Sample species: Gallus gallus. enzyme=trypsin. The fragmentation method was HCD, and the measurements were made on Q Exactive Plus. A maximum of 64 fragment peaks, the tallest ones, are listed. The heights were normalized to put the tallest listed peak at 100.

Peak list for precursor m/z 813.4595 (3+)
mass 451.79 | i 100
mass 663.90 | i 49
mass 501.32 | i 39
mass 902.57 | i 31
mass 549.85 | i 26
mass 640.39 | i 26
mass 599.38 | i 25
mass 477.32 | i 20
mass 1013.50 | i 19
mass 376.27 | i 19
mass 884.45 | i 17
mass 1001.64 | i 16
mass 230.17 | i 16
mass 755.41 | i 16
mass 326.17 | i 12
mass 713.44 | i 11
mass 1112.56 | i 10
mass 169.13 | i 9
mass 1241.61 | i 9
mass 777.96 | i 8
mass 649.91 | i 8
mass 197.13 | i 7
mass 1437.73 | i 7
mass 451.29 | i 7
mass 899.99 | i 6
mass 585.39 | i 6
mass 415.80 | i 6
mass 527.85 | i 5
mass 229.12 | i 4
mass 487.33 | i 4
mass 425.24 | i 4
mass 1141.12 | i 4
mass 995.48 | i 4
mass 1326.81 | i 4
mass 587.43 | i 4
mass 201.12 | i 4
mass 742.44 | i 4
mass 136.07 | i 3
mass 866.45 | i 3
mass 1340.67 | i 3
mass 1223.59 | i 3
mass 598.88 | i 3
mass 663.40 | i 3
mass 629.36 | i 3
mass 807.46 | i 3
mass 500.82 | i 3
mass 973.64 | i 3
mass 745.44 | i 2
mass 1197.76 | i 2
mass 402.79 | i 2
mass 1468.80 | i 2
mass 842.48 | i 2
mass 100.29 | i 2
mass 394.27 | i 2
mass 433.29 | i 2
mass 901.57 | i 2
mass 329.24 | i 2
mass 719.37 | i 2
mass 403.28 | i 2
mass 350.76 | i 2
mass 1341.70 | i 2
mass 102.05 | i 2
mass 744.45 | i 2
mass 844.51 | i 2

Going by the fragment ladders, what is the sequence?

The neutral mass is 2437.357 Da for the 3+ precursor at m/z 813.4595.

In the y series, reading runs from the C-terminus and begins at water plus a proton (19.018):
y1 376.27: +357.25 = K(+229.16)
y2 477.32: +101.05 = T
y3 640.39: +163.07 = Y
y4 755.41: +115.02 = D
y5 884.45: +129.04 = E
y6 1013.50: +129.05 = E
y7 1112.56: +99.06 = V
y8 1241.61: +129.05 = E
y9 1340.67: +99.06 = V
y10 1437.73: +97.06 = P
Step from the final y ion to the whole peptide (MH+): 1000.63 = a gap that this step does not resolve

The b ions, taken from the N-terminus, build up from a proton (1.007):
b1 587.43: +586.42 = K(+229.16) with the terminal +229.16
b? 902.57: +315.14 = a gap that could be E + W
b? 1001.64: +99.07 = V
b? 1197.76: +196.12 = a gap that could be P + V
b? 1326.81: +129.05 = E

Partial sequence: (tmt)-K(tmt)[315.14 Da]VPVEVEEDYTK(tmt).

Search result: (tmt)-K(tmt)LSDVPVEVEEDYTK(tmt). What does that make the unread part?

Gap 315.14 -> LSD (315.143)
Total: 2437.356 Da calculated, 2437.357 Da from the precursor.

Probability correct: 99%
Matched peaks: y1 at 376.27 | y2 at 477.32 | y3 at 640.39 | y4 at 755.41 | y5 at 884.45 | y6 at 1013.50 | y7 at 1112.56 | y8 at 1241.61 | y9 at 1340.67 | y10 at 1437.73 | y10^2+ at 719.37 | b1 at 587.43 | b2^2+ at 350.76 | b3^2+ at 394.27 | b4 at 902.57 | b4^2+ at 451.79 | b5 at 1001.64 | b5^2+ at 501.32 | b6^2+ at 549.85 | b7 at 1197.76 | b7^2+ at 599.38 | b8 at 1326.81 | b8^2+ at 663.90 | b9^2+ at 713.44 | b10^2+ at 777.96 | b11^2+ at 842.48 | b12^2+ at 899.99 | y5-H2O at 866.45 | y6-H2O at 995.48 | y8-H2O at 1223.59 | a5 at 973.64 | parent-H2O^3+ at 807.46 | int. VP-CO at 169.13 | int. VP at 197.13 | int. LS at 201.12 | int. VE at 229.12 | int. PVE at 326.17 | int. VPVE at 425.24 | Imm-E at 102.05 | Imm-Y at 136.07 | whole tag at 230.17